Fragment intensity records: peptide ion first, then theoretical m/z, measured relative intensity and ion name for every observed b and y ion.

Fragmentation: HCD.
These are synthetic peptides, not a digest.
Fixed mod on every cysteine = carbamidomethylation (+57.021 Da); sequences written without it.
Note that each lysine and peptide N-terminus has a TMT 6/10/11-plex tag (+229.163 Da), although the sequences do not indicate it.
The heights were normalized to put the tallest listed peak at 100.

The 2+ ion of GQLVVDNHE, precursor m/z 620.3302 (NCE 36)
285.119 71 y(2)
287.192 7 b(1)
399.162 34 y(3)
415.250 22 b(2)
514.189 13 y(4)
528.334 56 b(3)
546.804 29 b(8)++
613.258 8 y(5)
627.403 93 b(4)
712.326 4 y(6)
726.471 42 b(5)
841.498 100 b(6)
955.541 95 b(7)

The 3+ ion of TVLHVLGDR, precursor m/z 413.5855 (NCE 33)
175.119 25 y(1)
290.146 1 y(2)
331.218 9 b(1)
340.718 50 b(4)++
347.167 21 y(3)
348.693 11 y(6)++
390.252 6 b(5)++
430.286 44 b(2)
460.251 70 y(4)
543.370 100 b(3)
559.320 46 y(5)
680.429 8 b(4)
696.379 5 y(6)

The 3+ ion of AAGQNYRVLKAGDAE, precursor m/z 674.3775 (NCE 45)
148.060 28 y(1)
219.098 17 y(2)
301.207 100 b(1)
372.244 78 b(2)
429.266 67 b(3)
495.770 30 b(7)++
545.304 5 b(8)++
557.324 94 b(4)
601.846 7 b(9)++
671.367 94 b(5)
675.883 4 y(10)++
819.441 22 y(6)
825.444 16 y(13)++
834.431 24 b(6)
860.963 5 y(14)++
932.525 35 y(7)
1031.593 15 y(8)
1202.684 4 b(9)

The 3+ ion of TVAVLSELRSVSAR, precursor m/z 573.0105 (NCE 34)
175.119 24 y(1)
246.156 1 y(2)
331.218 7 b(1)
333.188 4 y(3)
338.198 1 y(6)++
394.741 100 y(7)++
430.286 5 b(2)
432.257 3 y(4)
501.323 18 b(3)
502.778 2 y(9)++
519.289 15 y(5)
599.871 9 b(9)++
600.392 35 b(4)
608.854 3 y(11)++
643.388 2 b(10)++
644.373 9 y(12)++
692.922 5 b(11)++
693.907 10 y(13)++
713.476 9 b(5)
736.438 8 b(12)++
771.956 14 b(13)++
800.508 4 b(6)
929.551 10 b(7)

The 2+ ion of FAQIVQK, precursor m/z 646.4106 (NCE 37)
376.276 89 y(1)
377.239 57 b(1)
448.276 44 b(2)
504.334 62 y(2)
576.334 100 b(3)
603.403 74 y(3)
689.418 74 b(4)
716.487 28 y(4)
788.487 32 b(5)
844.545 24 y(5)
915.582 39 y(6)

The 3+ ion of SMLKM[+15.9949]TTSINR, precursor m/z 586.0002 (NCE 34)
175.119 100 y(1)
289.162 7 y(2)
317.202 22 b(1)
402.246 7 y(3)
448.243 15 b(2)
459.796 48 b(4)++
489.278 22 y(4)
561.327 22 b(3)
583.838 17 b(6)++
590.326 91 y(5)
598.337 7 y(8)++
634.361 22 b(7)++
654.879 11 y(9)++
677.877 41 b(8)++
691.373 17 y(6)
734.419 24 b(9)++
791.441 39 b(10)++

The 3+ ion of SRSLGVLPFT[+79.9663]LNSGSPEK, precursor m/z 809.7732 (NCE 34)
301.689 24 y(3)++
317.202 6 b(1)
345.205 8 y(4)++
365.724 6 b(5)++
376.276 64 y(1)
415.258 18 b(6)++
471.800 61 b(7)++
505.318 13 y(2)
520.327 32 b(8)++
593.861 26 b(9)++
602.371 100 y(3)
689.403 24 y(4)
730.441 5 b(5)
743.363 8 y(11)++
746.425 43 y(5)
829.509 24 b(6)
833.457 41 y(6)
942.593 66 b(7)
947.500 49 y(7)
1060.584 18 y(8)

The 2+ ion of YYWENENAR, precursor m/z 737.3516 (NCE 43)
175.119 95 y(1)
246.156 22 y(2)
360.199 46 y(3)
393.234 100 b(1)
489.242 12 y(4)
556.297 84 b(2)
603.284 36 y(5)
732.327 14 y(6)
742.376 39 b(3)
871.419 37 b(4)
918.406 16 y(7)
985.462 20 b(5)
1081.470 15 y(8)
1114.504 5 b(6)

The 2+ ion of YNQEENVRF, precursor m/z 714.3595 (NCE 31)
166.086 7 y(1)
322.187 13 y(2)
393.234 48 b(1)
421.256 13 y(3)
507.276 32 b(2)
535.299 46 y(4)
631.820 100 b(8)++
635.335 41 b(3)
664.341 45 y(5)
764.378 71 b(4)
793.384 11 y(6)
893.420 59 b(5)
921.442 17 y(7)
1007.463 68 b(6)
1035.485 46 y(8)
1106.532 28 b(7)

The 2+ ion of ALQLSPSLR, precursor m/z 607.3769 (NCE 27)
175.119 100 y(1)
280.164 7 y(5)++
288.203 8 y(2)
301.207 66 b(1)
375.235 2 y(3)
414.291 42 b(2)
472.288 21 y(4)
542.350 56 b(3)
559.320 26 y(5)

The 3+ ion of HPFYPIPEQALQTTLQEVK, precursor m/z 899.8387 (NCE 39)
306.179 8 b(3)++
367.229 85 b(1)
376.276 76 y(1)
387.710 27 b(4)++
436.237 13 b(5)++
464.282 6 b(2)
475.344 46 y(2)
492.779 9 b(6)++
604.387 42 y(3)
605.827 5 b(8)++
611.350 30 b(3)
669.856 17 b(9)++
705.374 18 b(10)++
732.445 48 y(4)
761.916 3 b(11)++
774.414 69 b(4)
845.529 25 y(5)
871.466 12 b(5)
946.577 19 y(6)
984.550 100 b(6)
1047.625 24 y(7)
1175.683 14 y(8)
1210.646 9 b(8)
1288.767 5 y(9)
1409.741 6 b(10)

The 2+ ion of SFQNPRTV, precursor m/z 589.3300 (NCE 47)
118.086 6 y(1)
219.134 15 y(2)
317.202 72 b(1)
375.235 5 y(3)
464.271 79 b(2)
472.288 47 y(4)
480.267 10 b(6)++
530.790 3 b(7)++
586.331 9 y(5)
592.329 100 b(3)
706.372 63 b(4)
714.389 6 y(6)
803.425 10 b(5)
861.458 10 y(7)

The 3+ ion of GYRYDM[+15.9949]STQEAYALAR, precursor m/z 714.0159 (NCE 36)
175.119 62 y(1)
246.156 6 y(2)
287.192 3 b(1)
303.682 9 b(3)++
359.240 5 y(3)
430.277 14 y(4)
442.727 100 b(5)++
450.255 6 b(2)
555.283 2 y(10)++
593.341 19 y(5)
664.378 40 y(6)
738.835 23 b(10)++
769.419 3 b(4)
774.354 23 b(11)++
793.420 25 y(7)
855.885 12 b(12)++
884.446 5 b(5)
891.404 11 b(13)++
921.479 30 y(8)
1022.527 23 y(9)
1109.559 19 y(10)
1118.514 6 b(7)
1256.594 6 y(11)

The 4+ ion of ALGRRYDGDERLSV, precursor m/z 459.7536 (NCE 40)
118.086 13 y(1)
205.118 12 y(2)
261.843 9 b(5)+++
301.207 28 b(1)
314.211 4 b(4)++
316.198 3 b(6)+++
354.540 100 b(7)+++
373.547 2 b(8)+++
392.261 6 b(5)++
411.889 47 b(9)+++
414.291 6 b(2)
454.904 13 b(10)+++
471.313 3 b(3)
473.793 4 b(6)++
474.303 11 y(4)
506.937 2 b(11)+++
512.602 1 y(13)+++
531.306 5 b(7)++
544.632 2 b(12)+++
559.817 2 b(8)++
603.346 28 y(5)
617.331 7 b(9)++
627.414 1 b(4)
681.852 11 b(10)++
718.373 1 y(6)
759.902 3 b(11)++
775.394 16 y(7)
890.421 1 y(8)